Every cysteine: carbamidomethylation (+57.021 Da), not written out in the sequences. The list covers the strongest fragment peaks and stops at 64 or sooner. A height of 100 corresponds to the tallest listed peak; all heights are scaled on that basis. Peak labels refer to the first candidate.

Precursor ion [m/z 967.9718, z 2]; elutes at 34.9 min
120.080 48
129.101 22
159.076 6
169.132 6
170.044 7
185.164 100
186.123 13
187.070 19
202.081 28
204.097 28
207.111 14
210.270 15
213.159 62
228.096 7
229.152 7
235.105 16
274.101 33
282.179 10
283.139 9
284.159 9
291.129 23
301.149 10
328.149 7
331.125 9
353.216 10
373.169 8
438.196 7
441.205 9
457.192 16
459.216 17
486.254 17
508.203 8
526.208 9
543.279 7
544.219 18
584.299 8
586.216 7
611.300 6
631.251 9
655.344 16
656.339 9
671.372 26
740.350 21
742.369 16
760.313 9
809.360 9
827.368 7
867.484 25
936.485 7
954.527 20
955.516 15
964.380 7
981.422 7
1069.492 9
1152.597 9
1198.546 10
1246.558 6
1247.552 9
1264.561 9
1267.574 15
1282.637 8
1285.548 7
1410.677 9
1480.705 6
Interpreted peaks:
* 185.164 = a2
* 213.159 = b2
* 120.080 = imm(F)
* 274.101 = y3-NH3
* 204.097 = y2
* 202.081 = SN internal
* 671.372 = b7
* 867.484 = b9
* 291.129 = y3
* 954.527 = b10
* 187.070 = y2-NH3
* 544.219 = PTEES internal
* 486.254 = b5
* 235.105 = SF internal
* 457.192 = PTEE internal
* 207.111 = SF-CO internal
* 186.123 = GK internal
* 301.149 = DGK internal
* 353.216 = b4-H2O
* 282.179 = b3-H2O
* 284.159 = PVS internal
* 1247.552 = y12-NH3
* 331.125 = SADG internal
* 809.360 = y16-H2O^2
* 1264.561 = y12
* 373.169 = VSAD internal
* 508.203 = y5-NH3
* 981.422 = y9
* 328.149 = PTE internal
* 964.380 = y9-NH3
* 543.279 = b6
* 438.196 = y4
* 611.300 = PVSPTE internal
* 1246.558 = y12-H2O
* 159.076 = SA internal
* 1480.705 = b15-NH3
Sequence: LVSADGKPVSPTEESFSNA (very high, 99%)
Modified residues: none
Calculated mass: 1933.9269 Da
Error: +1.1 ppm
Share of listed intensity explained: 69%
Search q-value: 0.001
Termini: one end was not made by the enzyme
Order taken from the database: L1-V2, S3-D5, P8-V9, P11-S15, N18-A19

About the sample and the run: Proteins were proteolysed with trypsin. MS instrument: Q Exactive HF-X.